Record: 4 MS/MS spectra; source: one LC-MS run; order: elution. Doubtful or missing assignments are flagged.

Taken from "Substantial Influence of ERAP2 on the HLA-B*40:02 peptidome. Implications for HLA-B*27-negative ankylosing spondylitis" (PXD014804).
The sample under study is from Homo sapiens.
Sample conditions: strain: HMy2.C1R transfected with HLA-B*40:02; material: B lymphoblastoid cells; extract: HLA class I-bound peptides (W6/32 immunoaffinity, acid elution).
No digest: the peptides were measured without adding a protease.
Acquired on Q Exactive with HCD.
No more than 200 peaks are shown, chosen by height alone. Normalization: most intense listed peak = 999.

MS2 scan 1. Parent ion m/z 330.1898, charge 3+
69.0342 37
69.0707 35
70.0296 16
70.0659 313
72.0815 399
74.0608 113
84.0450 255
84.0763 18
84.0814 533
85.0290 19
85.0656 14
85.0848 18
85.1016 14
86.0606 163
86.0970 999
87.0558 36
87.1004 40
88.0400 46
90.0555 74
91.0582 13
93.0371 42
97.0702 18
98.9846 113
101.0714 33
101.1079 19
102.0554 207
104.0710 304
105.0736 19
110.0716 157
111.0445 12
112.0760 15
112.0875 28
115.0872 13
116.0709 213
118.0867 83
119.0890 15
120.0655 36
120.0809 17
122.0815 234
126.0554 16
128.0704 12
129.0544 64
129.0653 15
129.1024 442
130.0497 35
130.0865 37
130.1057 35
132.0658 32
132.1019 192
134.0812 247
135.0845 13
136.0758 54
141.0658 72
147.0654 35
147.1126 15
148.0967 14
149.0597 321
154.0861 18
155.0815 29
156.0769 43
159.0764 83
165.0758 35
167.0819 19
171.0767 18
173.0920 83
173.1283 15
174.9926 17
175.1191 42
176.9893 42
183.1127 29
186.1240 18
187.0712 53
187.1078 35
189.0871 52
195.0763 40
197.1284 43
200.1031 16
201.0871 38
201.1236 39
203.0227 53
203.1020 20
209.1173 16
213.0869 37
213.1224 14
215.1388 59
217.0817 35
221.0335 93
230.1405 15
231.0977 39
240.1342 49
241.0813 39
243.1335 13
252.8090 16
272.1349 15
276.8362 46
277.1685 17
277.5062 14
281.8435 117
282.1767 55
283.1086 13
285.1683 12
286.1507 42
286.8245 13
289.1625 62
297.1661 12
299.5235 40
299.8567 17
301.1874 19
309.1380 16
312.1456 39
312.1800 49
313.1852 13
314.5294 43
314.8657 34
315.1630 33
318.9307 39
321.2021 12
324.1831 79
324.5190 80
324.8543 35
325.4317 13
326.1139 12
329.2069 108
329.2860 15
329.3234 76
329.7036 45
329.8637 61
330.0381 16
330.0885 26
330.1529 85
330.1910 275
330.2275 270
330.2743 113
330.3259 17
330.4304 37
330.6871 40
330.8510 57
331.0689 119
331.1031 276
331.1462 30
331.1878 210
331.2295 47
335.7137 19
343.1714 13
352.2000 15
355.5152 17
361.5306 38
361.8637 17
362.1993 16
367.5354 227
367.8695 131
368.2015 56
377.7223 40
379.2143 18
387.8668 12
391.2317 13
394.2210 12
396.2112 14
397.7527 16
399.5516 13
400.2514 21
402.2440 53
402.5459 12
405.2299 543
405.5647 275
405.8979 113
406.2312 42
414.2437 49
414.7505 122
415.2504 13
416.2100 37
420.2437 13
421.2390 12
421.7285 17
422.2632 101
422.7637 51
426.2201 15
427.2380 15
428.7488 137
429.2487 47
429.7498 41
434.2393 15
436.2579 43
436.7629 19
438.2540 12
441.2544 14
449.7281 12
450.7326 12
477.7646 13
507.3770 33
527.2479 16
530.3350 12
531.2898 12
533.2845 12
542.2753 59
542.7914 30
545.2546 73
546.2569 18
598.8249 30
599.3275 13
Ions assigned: -
Matches: unassigned

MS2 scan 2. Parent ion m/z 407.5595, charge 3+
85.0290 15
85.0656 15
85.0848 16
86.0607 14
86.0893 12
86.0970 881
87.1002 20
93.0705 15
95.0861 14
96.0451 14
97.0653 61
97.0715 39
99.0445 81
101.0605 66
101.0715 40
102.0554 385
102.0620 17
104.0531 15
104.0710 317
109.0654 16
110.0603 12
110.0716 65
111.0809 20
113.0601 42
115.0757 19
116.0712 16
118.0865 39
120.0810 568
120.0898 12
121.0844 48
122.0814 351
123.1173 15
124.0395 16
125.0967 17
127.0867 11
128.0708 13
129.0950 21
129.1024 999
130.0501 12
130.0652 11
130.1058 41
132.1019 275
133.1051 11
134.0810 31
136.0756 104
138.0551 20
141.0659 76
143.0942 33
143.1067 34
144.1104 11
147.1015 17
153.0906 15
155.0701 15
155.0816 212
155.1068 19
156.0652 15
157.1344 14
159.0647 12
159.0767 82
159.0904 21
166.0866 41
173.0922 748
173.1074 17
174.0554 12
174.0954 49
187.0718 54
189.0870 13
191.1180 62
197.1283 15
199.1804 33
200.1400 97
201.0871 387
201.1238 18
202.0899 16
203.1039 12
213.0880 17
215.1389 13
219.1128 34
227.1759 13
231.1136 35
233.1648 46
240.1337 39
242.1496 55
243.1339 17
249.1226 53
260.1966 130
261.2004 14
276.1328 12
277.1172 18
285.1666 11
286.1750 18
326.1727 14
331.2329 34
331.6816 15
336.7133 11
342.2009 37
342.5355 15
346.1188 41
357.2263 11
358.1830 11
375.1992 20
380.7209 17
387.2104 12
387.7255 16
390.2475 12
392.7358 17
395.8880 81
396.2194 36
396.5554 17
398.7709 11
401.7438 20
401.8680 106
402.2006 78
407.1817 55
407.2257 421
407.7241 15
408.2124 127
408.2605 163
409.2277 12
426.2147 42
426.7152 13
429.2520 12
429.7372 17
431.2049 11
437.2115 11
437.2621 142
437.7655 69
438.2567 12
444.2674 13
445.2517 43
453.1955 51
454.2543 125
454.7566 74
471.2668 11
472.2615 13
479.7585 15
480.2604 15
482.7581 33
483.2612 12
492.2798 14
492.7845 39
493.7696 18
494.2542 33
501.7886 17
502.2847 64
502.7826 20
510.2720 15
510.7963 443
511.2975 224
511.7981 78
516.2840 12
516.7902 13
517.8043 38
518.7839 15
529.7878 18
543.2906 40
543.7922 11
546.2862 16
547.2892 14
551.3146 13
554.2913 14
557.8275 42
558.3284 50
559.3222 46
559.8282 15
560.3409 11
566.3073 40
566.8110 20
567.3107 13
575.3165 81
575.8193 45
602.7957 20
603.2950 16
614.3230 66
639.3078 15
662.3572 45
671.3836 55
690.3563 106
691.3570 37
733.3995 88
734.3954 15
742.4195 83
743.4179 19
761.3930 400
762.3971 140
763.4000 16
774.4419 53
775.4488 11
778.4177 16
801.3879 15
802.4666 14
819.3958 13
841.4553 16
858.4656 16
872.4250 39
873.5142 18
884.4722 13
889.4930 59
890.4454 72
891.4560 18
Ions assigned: 86.0970 = immonium L/I, 87.1002 = immonium L/I M+1, 102.0554 = immonium E, 120.0810 = immonium F, 121.0844 = immonium F M+1, 132.1019 = y1, 133.1051 = y1 M+1, 173.0922 = a2, 174.0954 = a2 M+1, 191.1180 = int FA-CO, 200.1400 = int AK, 201.0871 = b2, 202.0899 = b2 M+1, 219.1128 = int FA, 249.1226 = int EF-CO, 260.1966 = y2, 261.2004 = y2 M+1, 277.1172 = int EF, 331.2329 = y3, 392.7358 = y7-H2O 2+, 401.7438 = y7 2+, 437.2115 = b8-NH3 2+, 437.2621 = y8 2+, 437.7655 = y8 2+ M+1, 501.7886 = y9-H2O 2+, 502.2847 = y9-NH3 2+, 502.7826 = y9-NH3 2+ M+1, 510.7963 = y9 2+, 511.2975 = y9 2+ M+1, 511.7981 = y9 2+ M+2, 566.3073 = y10-H2O 2+, 566.8110 = y10-H2O 2+ M+1, 567.3107 = y10-H2O 2+ M+2, 575.3165 = y10 2+, 575.8193 = y10 2+ M+1, 872.4250 = b8-H2O, 873.5142 = y8, 890.4454 = b8, 891.4560 = b8 M+1
Matches:
- AEFAERSVAKL: 0.95
Modified residues: none
Molecular formula: C54H89N15O17
Calculated monoisotopic mass: 1219.6561 Da
Bond coverage: 7 of 10
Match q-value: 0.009
Residues the ladder does not order: E5-V8

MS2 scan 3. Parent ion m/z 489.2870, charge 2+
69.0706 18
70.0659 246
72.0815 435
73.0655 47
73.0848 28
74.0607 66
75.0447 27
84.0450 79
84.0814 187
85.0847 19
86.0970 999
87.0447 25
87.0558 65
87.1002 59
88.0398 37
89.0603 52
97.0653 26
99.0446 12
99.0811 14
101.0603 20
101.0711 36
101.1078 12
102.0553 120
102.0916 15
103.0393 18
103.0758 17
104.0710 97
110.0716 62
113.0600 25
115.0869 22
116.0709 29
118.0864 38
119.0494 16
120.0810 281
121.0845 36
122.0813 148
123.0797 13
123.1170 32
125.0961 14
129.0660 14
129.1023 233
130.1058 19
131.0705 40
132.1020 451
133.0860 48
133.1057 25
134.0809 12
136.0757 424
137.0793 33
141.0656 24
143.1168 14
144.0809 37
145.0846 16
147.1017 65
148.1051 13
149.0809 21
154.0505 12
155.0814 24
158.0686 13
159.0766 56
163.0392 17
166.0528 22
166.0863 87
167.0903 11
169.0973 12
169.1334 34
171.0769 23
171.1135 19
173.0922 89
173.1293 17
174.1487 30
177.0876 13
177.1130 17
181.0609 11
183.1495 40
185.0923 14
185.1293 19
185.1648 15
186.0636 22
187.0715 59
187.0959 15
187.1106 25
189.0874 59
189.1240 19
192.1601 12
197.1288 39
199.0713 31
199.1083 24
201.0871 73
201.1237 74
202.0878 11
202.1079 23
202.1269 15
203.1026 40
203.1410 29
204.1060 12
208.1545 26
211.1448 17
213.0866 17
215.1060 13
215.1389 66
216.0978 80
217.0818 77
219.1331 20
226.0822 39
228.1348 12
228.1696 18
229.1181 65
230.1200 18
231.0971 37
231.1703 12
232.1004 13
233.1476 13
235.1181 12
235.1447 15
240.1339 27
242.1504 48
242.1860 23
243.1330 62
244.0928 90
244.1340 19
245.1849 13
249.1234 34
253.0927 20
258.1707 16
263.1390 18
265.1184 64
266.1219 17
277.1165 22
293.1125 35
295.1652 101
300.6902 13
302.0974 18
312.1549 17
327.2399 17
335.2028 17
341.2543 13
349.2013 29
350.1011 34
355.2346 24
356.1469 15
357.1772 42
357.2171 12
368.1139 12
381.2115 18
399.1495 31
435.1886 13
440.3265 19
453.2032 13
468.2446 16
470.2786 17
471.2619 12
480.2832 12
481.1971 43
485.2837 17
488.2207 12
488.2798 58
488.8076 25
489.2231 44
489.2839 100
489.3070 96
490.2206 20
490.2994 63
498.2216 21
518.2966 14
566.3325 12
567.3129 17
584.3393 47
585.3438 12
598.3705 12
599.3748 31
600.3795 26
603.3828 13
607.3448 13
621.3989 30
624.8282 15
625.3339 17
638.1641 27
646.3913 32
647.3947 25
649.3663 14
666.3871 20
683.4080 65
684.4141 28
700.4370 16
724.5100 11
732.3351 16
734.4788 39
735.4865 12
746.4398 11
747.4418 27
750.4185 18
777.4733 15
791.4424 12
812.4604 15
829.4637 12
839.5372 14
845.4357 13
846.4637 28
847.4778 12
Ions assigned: 72.0815 = immonium V, 73.0848 = immonium V M+1, 84.0450 = immonium E-H2O, 84.0814 = immonium K-NH3, 85.0847 = immonium K-NH3 M+1, 86.0970 = immonium L/I, 87.0558 = a1, 87.1002 = immonium L/I M+1, 101.1078 = immonium K, 102.0553 = immonium E, 132.1020 = y1, 133.1057 = y1 M+1, 136.0757 = immonium Y, 137.0793 = immonium Y M+1, 215.1389 = int EI-CO, 216.0978 = a2, 226.0822 = b2-H2O, 228.1696 = int KV, 235.1447 = int VY-CO, 242.1860 = int IK, 243.1330 = int EI, 244.0928 = b2, 244.1340 = int EI M+1, 263.1390 = int VY, 295.1652 = y2, 327.2399 = int KVV, 341.2543 = int IKV, 357.1772 = b3, 440.3265 = int IKVV, 468.2446 = b4-NH3, 480.2832 = prec-H2O 2+, 489.2839 = prec 2+, 490.2994 = int KVVY, 566.3325 = b5-H2O, 567.3129 = b5-NH3, 584.3393 = b5, 585.3438 = b5 M+1, 621.3989 = y5, 666.3871 = b6-NH3, 683.4080 = b6, 684.4141 = b6 M+1, 734.4788 = y6, 735.4865 = y6 M+1, 846.4637 = b7
Matches:
- NEIKVVYL: 0.45
- something else: 0.55

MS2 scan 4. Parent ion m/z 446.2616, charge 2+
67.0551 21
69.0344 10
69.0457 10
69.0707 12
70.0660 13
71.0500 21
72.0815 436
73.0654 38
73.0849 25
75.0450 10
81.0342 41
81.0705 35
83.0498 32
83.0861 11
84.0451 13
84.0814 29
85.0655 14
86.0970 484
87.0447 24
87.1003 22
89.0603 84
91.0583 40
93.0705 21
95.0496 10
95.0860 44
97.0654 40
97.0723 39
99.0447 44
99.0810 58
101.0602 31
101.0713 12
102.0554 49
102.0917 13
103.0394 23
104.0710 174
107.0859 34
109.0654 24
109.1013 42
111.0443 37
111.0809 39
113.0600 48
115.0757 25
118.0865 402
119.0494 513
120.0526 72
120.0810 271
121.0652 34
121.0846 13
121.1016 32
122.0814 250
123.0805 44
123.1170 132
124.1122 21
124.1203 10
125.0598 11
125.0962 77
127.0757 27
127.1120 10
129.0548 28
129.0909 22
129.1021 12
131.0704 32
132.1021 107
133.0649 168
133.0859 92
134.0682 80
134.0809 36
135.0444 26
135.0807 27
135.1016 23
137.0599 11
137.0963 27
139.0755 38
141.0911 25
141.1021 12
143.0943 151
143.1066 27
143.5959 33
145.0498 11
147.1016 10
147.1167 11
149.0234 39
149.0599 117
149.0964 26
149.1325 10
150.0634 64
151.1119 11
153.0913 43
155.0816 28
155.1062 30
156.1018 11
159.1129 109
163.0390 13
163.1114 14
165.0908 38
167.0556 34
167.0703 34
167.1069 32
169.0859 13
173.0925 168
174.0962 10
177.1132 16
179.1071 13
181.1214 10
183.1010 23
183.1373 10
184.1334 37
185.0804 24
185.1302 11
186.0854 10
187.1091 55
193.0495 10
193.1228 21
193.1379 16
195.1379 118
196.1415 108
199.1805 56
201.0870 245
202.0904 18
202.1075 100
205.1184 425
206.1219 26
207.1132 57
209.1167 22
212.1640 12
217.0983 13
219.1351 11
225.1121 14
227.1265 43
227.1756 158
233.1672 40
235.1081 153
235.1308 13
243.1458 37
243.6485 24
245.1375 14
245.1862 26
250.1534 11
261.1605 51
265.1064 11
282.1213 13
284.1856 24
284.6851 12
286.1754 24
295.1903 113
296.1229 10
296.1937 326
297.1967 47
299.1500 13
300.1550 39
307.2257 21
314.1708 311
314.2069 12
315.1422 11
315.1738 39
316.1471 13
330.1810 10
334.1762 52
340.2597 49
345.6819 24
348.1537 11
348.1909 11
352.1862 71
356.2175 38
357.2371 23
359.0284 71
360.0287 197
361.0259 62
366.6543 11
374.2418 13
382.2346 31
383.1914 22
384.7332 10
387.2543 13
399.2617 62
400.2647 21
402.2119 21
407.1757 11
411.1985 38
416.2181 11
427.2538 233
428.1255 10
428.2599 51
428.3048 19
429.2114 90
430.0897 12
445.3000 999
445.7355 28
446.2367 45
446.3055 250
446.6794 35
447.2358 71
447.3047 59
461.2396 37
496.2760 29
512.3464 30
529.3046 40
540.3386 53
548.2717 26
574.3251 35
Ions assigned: 72.0815 = immonium V, 73.0849 = immonium V M+1, 84.0451 = immonium E-H2O, 86.0970 = immonium L/I, 87.1003 = immonium L/I M+1, 102.0554 = immonium E, 118.0865 = y1, 120.0810 = immonium F, 121.0846 = immonium F M+1, 173.0925 = a2, 174.0962 = a2 M+1, 187.1091 = y2-H2O, 201.0870 = b2, 202.0904 = b2 M+1, 205.1184 = y2, 206.1219 = y2 M+1, 286.1754 = a3, 314.1708 = b3, 315.1738 = b3 M+1, 330.1810 = int IFS-H2O, 334.1762 = y3-H2O, 340.2597 = int LLI, 348.1909 = int IFS, 352.1862 = y3, 356.2175 = int ELL, 374.2418 = int LIF, 399.2617 = a4, 400.2647 = a4 M+1, 427.2538 = b4, 428.2599 = b4 M+1, 512.3464 = a5, 540.3386 = b5
Matches:
- AELLIFSV: 0.95
Modified residues: none
Molecular formula: C43H70N8O12
Calculated monoisotopic mass: 890.5113 Da
Bond coverage: 6 of 7
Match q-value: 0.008
Taxon: Homo sapiens
Residues the ladder does not order: A1-E2